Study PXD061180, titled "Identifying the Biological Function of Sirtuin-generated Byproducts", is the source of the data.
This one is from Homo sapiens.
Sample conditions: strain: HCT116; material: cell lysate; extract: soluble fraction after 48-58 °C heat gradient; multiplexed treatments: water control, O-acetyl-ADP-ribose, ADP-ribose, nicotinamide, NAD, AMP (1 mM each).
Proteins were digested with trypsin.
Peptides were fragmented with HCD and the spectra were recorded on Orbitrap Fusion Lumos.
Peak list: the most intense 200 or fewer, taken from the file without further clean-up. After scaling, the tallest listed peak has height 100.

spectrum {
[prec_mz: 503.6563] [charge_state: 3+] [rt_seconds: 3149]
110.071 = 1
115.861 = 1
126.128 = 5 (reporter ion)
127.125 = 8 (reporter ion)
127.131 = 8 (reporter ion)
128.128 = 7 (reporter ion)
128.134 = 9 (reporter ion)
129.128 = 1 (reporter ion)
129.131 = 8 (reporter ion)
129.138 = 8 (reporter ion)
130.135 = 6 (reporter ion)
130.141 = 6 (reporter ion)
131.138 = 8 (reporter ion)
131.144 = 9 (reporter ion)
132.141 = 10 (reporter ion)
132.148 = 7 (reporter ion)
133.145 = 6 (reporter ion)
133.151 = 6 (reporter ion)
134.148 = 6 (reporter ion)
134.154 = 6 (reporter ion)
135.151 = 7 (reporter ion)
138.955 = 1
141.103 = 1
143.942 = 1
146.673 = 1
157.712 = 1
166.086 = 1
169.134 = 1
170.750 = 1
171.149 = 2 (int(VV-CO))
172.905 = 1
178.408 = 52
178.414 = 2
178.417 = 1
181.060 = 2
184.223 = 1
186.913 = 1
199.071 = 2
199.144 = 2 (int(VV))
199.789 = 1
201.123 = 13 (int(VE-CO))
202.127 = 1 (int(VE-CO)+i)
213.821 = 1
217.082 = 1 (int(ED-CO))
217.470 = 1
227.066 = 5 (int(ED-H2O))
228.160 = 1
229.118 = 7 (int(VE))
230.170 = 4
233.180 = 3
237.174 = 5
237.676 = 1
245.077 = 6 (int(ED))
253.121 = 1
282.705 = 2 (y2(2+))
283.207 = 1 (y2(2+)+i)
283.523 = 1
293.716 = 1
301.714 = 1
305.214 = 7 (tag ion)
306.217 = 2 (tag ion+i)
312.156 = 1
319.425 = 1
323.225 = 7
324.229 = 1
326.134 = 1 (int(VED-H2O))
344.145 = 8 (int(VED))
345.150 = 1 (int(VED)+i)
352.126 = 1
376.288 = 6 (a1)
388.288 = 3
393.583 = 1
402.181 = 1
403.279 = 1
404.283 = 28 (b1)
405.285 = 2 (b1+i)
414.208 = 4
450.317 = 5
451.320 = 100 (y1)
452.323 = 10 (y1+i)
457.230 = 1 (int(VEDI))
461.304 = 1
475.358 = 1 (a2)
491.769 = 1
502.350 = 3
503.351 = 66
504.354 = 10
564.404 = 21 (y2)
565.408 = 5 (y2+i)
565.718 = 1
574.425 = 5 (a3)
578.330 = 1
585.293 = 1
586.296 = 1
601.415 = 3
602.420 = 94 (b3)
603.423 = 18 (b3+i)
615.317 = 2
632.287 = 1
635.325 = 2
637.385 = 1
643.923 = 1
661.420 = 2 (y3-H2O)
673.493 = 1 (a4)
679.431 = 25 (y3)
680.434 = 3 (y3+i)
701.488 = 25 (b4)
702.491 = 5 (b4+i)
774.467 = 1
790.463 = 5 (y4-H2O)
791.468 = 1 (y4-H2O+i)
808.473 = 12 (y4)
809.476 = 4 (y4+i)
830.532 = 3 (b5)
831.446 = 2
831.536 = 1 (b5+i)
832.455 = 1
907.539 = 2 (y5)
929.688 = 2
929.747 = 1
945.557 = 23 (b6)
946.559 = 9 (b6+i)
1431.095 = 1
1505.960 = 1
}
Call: [+304.2071]-VVVVEDIK[+304.2071] [very strong]
Elemental formula: C57[13C]14H123N11[15N]4O19 | Calculated monoisotopic mass: 1507.9471 Da | Explained intensity: 73% | Backbone bonds with an ion: 6 of 7 | Source protein: Transcription elongation factor A N-terminal and central domain-containing protein 2 (TCEANC2, Q96MN5) | Position in protein: 36-43 | Species: Homo sapiens | Neutral mass: 1507.947 Da | Order not shown by the fragments: none